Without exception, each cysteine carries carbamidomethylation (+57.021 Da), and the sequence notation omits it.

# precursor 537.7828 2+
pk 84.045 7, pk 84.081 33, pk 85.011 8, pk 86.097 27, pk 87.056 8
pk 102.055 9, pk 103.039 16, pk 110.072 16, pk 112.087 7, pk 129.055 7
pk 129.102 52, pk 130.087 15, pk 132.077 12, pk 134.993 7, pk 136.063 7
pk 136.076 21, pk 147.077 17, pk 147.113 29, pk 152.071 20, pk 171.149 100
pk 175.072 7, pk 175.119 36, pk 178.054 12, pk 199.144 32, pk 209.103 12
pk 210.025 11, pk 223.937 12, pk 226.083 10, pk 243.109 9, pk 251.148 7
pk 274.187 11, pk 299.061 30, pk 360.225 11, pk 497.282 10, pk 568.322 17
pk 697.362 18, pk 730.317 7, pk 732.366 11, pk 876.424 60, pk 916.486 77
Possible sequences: unknown

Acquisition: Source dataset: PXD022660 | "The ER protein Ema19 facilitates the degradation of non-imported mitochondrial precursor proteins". The study's record names Chlamydomonas reinhardtii and Saccharomyces cerevisiae. Sample conditions: material: cell lysate; medium: full medium with 2% glucose; extract: GFP-Trap co-immunoprecipitation, on-bead tryptic digest. Proteins were digested with trypsin. Acquisition instrument: Q Exactive HF. Where isotope peaks gave a fragment's charge, it was converted to its singly charged m/z.